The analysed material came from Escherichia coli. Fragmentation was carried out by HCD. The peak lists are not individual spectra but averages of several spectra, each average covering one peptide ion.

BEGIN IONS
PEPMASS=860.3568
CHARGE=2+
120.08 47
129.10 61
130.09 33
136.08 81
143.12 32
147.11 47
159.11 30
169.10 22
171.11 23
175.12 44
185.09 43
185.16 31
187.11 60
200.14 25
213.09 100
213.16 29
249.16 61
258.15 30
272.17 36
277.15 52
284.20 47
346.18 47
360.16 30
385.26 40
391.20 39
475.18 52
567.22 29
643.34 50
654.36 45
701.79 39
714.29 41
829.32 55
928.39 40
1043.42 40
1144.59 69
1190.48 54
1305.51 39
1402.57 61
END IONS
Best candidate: VSMPDFDVDFC[Carbamidomethyl]MEK 0.99
PTMs: carbamidomethylation on C11
Share of listed intensity explained: 47%
Source protein: DNA polymerase III subunit alpha (dnaE, P10443)
Order not shown by the fragments: V1-S2, C11-E13
Interpreted peaks: y1-H2O at 129.10, y11 at 1402.57, b2 at 187.11, y6 at 829.32, y9 at 1190.48, internal PDFD at 475.18, y1 at 147.11, Imm-F at 120.08, y5 at 714.29, y7 at 928.39, y8 at 1043.42, y11++ at 701.79, y10 at 1305.51, y1-NH3 at 130.09, y2-H2O at 258.15, internal PDF at 360.16, a2 at 159.11, y4 at 567.22, b2-H2O at 169.10